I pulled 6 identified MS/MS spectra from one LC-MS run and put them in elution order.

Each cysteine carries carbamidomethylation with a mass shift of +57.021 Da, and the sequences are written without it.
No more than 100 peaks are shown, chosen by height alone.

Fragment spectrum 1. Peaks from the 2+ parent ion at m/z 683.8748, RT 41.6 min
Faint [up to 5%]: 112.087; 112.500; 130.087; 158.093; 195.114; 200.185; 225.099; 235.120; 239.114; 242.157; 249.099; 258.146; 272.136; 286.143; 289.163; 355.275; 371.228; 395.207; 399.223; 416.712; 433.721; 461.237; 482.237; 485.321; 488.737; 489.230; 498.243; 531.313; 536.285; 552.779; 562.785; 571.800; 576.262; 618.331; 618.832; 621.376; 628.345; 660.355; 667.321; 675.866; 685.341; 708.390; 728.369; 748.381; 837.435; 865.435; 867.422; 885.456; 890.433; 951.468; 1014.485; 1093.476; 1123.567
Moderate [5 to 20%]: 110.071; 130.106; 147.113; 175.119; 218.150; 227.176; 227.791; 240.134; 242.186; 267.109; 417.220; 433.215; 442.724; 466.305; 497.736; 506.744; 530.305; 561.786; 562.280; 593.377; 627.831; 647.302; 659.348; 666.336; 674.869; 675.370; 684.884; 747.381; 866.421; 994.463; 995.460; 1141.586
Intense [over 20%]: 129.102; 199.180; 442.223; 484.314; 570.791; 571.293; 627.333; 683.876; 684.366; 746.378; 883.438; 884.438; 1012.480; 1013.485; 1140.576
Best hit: LLKEHSELQNR, probability 0.99
Order taken from the database: none
Fragment matches:
imm H	110.071
imm R-NH3	112.087
y1-NH3	158.093
y1	175.119
a2	199.180
a2 iso1	200.185
internal HS	225.099
b2	227.176
internal EH-CO	239.114
internal KE-H2O	240.134
internal LK	242.186
internal EH-H2O	249.099
internal KE	258.146
internal EH	267.109
y2-NH3	272.136
y2	289.163
internal LKE	371.228
internal KEH	395.207
y3	417.220
y7-H2O^2	433.215
y7^2	442.223
y7^2 iso1	442.724
b4-H2O	466.305
internal KEHS	482.237
b4	484.314
b4 iso1	485.321
y8-H2O^2	497.736
y8^2	506.744
y4	530.305
y4 iso1	531.313
y9-H2O^2	561.786
y9-NH3^2	562.280
y9-NH3^2 iso1	562.785
y9^2	570.791
y9^2 iso1	571.293
a5	593.377
y10-H2O^2	618.331
y10-H2O^2 iso1	618.832
b5	621.376
y10^2	627.333
y10^2 iso1	627.831
y5	659.348
y5 iso1	660.355
prec-H2O^2	674.869
prec-H2O^2 iso1	675.370
prec-H2O^2 iso2	675.866
prec^2	683.876
y6-H2O	728.369
y6	746.378
y6 iso1	747.381
y6 iso2	748.381
y7-H2O	865.435
y7	883.438
y7 iso1	884.438
y8-H2O	994.463
y8-H2O iso1	995.460
y8	1012.480
y8 iso1	1013.485
y8 iso2	1014.485
y9	1140.576
y9 iso1	1141.586

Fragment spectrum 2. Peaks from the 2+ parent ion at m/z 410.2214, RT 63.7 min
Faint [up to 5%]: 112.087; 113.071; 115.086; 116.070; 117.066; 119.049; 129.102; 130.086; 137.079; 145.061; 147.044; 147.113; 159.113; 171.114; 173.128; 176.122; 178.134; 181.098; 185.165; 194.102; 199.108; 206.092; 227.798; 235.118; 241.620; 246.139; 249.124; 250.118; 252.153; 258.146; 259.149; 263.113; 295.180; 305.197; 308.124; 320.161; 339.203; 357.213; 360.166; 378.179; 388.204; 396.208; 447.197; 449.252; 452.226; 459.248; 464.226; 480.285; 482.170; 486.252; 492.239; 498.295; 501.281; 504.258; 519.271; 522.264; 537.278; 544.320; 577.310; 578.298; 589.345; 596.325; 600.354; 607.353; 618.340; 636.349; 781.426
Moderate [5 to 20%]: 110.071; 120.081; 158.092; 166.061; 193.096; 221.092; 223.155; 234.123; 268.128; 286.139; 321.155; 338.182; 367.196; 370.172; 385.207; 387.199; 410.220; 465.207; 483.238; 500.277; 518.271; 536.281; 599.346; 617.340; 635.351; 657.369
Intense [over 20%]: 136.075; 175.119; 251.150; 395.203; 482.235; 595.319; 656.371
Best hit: YGVLPDR, probability 0.99
Order taken from the database: P5-D6
Fragment matches:
imm R-NH3	112.087
imm Y	136.075
imm Y iso1	137.079
y1-NH3	158.092
y1	175.119
y1 iso1	176.122
a2	193.096
a2 iso1	194.102
b2	221.092
b3	320.161
y3-NH3	370.172
y3	387.199
y3 iso1	388.204
prec^2	410.220
y4	500.277
y4 iso1	501.281
y5	599.346
y5 iso1	600.354
y6	656.371
y6 iso1	657.369

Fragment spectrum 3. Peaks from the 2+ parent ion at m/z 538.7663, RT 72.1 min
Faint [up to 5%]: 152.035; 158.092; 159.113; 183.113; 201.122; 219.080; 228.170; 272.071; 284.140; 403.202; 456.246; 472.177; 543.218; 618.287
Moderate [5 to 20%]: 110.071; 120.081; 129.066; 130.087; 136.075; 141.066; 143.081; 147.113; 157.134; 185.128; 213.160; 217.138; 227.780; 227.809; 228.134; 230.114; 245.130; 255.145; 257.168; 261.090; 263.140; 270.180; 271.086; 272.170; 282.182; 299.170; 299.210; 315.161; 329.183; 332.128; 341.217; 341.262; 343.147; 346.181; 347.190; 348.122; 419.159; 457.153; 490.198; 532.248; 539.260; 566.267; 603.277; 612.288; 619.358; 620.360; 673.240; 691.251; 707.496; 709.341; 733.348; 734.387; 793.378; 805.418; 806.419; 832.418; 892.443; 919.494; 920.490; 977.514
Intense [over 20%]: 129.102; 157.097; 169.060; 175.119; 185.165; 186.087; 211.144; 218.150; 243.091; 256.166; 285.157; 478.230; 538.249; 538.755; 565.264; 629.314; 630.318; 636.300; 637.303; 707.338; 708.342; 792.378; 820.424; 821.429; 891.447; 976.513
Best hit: GQVYPWGNR, probability 0.99
Order taken from the database: G1-Q2, P5-W6, G7-N8
Fragment matches:
imm Y	136.075
a2	158.092
b2-NH3	169.060
y1	175.119
b2	186.087
b3	285.157
y5^2	315.161
y3	346.181
y5-NH3	612.288
y5	629.314
y5 iso1	630.318
y6	792.378
y6 iso1	793.378
y7	891.447
y7 iso1	892.443
Probably mixed in: VGVLAASMEAK (2+, m/z 538.29): y1 147.113, b2 157.097, y2 218.150, b3 256.166, y3 347.190, y4 478.230, y5 565.264, y6 636.300, y7 707.338, y8 820.424, y9 919.494, y10 976.513

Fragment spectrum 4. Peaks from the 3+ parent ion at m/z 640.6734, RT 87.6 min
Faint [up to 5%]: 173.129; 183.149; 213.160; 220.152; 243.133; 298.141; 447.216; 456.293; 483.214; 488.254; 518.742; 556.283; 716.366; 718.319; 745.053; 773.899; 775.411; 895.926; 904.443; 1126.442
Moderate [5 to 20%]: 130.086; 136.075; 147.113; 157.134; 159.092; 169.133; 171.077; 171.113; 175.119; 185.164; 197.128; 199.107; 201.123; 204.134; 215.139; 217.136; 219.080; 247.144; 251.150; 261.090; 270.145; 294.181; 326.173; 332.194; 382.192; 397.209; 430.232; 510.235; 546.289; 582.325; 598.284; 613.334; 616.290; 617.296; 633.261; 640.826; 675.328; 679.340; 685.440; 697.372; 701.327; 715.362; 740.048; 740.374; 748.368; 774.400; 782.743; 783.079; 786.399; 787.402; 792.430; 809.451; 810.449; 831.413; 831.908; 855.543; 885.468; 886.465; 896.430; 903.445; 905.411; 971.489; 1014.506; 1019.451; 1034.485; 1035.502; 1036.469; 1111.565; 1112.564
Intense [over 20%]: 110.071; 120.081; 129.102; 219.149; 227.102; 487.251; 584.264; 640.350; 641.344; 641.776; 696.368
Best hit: GPKLDANIPEVAVEGPEGK, probability 0.99
Order taken from the database: G1-A6, P16-E17
Fragment matches:
y1-H2O	129.102
y1-NH3	130.086
y1	147.113
y2	204.134
b5-H2O^2	247.144
internal PEV	326.173
internal PEVA	397.209
y4	430.232
y5	487.251
y5 iso1	488.254
y11^2	556.283
b6	582.325
y6-H2O	598.284
y6	616.290
y6 iso1	617.296
b7-NH3	679.340
b7	696.368
b7 iso1	697.372
y7	715.362
y7 iso1	716.366
y8	786.399
y8 iso1	787.402
b8-NH3	792.430
b8	809.451
b8 iso1	810.449
y9	885.468
y9 iso1	886.465
y10	1014.506
y11	1111.565
y11 iso1	1112.564

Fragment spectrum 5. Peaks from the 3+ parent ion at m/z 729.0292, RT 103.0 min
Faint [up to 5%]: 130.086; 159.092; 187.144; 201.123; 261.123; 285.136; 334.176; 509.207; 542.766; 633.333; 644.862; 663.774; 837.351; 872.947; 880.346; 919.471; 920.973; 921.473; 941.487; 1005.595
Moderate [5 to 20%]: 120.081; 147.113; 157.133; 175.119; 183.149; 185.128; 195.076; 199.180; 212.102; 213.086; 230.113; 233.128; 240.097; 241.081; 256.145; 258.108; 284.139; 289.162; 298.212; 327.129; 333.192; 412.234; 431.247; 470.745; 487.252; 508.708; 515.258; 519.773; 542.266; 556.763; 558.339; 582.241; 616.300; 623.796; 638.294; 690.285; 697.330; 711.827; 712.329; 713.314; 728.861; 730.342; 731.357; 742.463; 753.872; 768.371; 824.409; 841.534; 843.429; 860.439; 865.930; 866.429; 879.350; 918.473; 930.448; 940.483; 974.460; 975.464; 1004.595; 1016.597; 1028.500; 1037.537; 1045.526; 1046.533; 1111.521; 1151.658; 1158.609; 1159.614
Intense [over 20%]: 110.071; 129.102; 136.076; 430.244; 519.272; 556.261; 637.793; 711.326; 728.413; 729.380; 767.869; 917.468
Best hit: QESPYYEHFYVALKPWK, probability 0.99
Order taken from the database: Q1-E2, P4-E7, A12-L13
Fragment matches:
imm H	110.071
imm F	120.081
y1-H2O	129.102
y1-NH3	130.086
imm Y	136.076
y1	147.113
imm W	159.092
a2	230.113
b2-H2O	240.097
b2-NH3	241.081
b2	258.108
b3-H2O	327.129
y2	333.192
internal YVA	334.176
y3-H2O	412.234
y3	430.244
y3 iso1	431.247
b8-H2O^2	508.708
b8-H2O^2 iso1	509.207
y4	558.339
b9-H2O^2	582.241
y10^2	644.862
b10-H2O^2	663.774
internal PYYEH	690.285
b11-H2O^2	713.314
y6	742.463
internal PYYEHF	837.351
y7	841.534
b7-H2O	879.350
b7-H2O iso1	880.346
y14^2	920.973
y14^2 iso1	921.473
y8	1004.595
y8 iso1	1005.595
y9	1151.658
Probably mixed in: YLRAEPEDHYFLLTEPPLNTPENR (4+, m/z 729.36): y1 175.119, y2 289.162, y4 515.258, y5 616.300, b5 633.333, y7 843.429, y8 940.483, b8 974.460, y9 1037.537, b9 1111.521

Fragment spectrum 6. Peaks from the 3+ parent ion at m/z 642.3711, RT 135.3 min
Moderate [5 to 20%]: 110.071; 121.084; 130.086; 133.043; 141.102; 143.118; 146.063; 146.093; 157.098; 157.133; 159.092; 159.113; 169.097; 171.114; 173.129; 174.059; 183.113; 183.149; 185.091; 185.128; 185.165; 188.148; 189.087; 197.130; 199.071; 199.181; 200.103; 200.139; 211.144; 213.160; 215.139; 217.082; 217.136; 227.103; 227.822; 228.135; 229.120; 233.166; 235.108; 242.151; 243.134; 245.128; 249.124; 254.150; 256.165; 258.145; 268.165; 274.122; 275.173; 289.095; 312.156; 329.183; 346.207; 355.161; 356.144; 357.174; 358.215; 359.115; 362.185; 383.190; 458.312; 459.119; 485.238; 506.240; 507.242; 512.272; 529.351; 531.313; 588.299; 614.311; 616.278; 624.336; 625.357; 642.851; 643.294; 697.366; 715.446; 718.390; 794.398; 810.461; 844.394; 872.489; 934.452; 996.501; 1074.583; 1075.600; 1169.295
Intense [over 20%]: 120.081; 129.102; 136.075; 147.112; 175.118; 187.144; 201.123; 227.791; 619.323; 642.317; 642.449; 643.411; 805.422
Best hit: INIEVQLASELAIAAIEK, probability 0.90
Order taken from the database: I1-N2, I3-L7, A8-L11, A12-I13, A14-E17
Fragment matches:
y1-H2O	129.102
y1-NH3	130.086
y1	147.112
a2	200.139
b2	228.135
y2-H2O	258.145
y7^2	358.215
y5	531.313
y7	715.446
b7	810.461

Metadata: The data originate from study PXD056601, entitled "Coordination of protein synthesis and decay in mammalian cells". Sample source (organism): Mus musculus. Digestion was done with trypsin. Spectra from Orbitrap Exploris 480, fragmentation method HCD.